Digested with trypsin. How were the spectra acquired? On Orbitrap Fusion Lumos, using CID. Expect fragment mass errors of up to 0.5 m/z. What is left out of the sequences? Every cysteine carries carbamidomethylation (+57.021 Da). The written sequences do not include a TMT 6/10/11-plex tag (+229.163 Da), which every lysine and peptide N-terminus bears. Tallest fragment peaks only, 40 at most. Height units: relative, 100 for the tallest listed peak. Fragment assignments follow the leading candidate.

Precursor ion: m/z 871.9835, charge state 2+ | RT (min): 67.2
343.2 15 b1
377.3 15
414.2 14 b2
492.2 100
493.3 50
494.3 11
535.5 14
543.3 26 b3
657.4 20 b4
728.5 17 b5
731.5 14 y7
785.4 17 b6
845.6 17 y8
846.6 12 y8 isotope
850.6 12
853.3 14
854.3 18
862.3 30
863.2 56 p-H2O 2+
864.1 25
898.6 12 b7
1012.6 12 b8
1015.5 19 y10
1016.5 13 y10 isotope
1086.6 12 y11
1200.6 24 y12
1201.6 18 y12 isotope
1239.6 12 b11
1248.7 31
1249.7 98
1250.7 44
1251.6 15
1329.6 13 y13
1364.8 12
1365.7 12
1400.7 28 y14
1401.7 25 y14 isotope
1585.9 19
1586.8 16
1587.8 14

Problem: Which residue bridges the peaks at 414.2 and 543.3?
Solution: Here the gap is 129.1, a match for glutamate (E) with its residue mass of 129.0.

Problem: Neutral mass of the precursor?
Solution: 1741.952 Da, obtained as 2 × (m/z − 1.00728).

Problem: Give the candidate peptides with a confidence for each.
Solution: IAENAGLNGAVISER [99%]

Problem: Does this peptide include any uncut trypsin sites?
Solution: None were missed.

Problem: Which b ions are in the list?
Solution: b1, b2, b3, b4, b5, b6, b7, b8 and b11.

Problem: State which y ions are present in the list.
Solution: y7, y8, y10, y11, y12, y13 and y14.

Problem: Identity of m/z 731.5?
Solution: The peak at m/z 731.5 comes from y7, that is, the last 7 residues (GAVISER), charge 1+.